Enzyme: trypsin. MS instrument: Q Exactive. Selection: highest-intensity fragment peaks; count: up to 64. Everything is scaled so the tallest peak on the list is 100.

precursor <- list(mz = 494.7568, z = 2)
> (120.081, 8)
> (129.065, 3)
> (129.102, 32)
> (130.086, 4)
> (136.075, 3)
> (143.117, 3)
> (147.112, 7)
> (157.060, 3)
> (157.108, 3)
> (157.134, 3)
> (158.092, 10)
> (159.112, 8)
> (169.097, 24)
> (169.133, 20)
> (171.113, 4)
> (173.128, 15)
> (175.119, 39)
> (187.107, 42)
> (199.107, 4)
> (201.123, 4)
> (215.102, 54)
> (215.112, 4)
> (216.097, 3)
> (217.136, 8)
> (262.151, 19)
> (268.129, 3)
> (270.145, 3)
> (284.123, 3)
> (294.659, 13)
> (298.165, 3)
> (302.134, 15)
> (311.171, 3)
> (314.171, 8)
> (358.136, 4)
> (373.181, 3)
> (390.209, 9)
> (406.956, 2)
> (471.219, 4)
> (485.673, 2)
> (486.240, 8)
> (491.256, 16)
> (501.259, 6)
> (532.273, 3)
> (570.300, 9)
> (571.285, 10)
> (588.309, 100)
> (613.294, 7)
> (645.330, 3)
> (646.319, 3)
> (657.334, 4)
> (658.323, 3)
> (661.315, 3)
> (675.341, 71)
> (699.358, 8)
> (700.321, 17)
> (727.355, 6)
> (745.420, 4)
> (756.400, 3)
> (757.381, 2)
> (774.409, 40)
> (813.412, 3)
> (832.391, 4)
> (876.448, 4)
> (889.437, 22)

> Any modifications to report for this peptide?
No, none to report.

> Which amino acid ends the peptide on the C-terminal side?
Arginine (R)

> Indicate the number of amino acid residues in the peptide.
9 amino acid residues.

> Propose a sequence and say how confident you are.
VDVSPTSQR (99%)

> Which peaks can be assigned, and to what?
mz,ion
175.12,y1
390.21,y3
491.26,y4
588.31,y5
294.66,y5++
675.34,y6
774.41,y7
889.44,y8
215.10,b2
314.17,b3
157.11,y1-H2O
158.09,y1-NH3
373.18,y3-NH3
570.30,y5-H2O
571.29,y5-NH3
657.33,y6-H2O
756.40,y7-H2O
757.38,y7-NH3
187.11,a2
486.24,precursor-NH3++
171.11,internal PT-CO
199.11,internal PT
216.10,internal SQ
284.12,internal DVS-H2O
302.13,internal DVS

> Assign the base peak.
The peak at m/z 588.309 belongs to y5, i.e. the last 5 residues (PTSQR), charge 1+.

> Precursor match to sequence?
The calculated value is m/z 494.7565, and the resulting error is +0.5 ppm.

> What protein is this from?
Aconitate hydratase, mitochondrial (Aco2, Q99KI0), residues 556 to 564.